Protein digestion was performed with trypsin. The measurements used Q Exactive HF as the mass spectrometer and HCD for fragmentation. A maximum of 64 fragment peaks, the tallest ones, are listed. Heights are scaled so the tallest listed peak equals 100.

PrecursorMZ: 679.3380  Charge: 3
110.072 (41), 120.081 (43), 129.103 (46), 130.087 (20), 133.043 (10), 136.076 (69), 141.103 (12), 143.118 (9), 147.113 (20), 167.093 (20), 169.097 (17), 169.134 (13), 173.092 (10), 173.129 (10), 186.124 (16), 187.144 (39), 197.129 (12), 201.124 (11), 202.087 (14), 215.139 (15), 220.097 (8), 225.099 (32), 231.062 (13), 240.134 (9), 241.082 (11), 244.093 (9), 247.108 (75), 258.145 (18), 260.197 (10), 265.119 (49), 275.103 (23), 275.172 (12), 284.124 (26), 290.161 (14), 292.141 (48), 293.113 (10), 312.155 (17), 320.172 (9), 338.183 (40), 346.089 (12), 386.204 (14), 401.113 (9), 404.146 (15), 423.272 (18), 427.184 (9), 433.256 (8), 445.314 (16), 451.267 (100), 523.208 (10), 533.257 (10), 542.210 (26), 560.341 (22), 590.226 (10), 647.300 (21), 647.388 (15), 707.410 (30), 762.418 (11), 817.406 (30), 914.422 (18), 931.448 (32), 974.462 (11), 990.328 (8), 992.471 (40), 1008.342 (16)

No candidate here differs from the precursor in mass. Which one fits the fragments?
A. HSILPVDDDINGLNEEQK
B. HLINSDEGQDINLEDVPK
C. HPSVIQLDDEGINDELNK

Answer: A, HSILPVDDDINGLNEEQK. Series b and y, matched ions: 12 for A, 1 for B and 1 for C.

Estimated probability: 0.99
Annotated peaks: y1 = 147.113; y2 = 275.172; y4 = 533.257; y5 = 647.300; y7 = 817.406; y8 = 931.448; b2 = 225.099; b3 = 338.183; b4 = 451.267; b6 = 647.388; b7 = 762.418; b9 = 992.471; y1-H2O = 129.103; y1-NH3 = 130.087; y2-NH3 = 258.145; y3-H2O = 386.204; y8-NH3 = 914.422; b3-H2O = 320.172; b4-H2O = 433.256; b9-H2O = 974.462; a4 = 423.272; internal-PVD = 312.155; internal-DDD = 346.089; internal-PVDD = 427.184; internal-PVDDD = 542.210; Imm-H = 110.072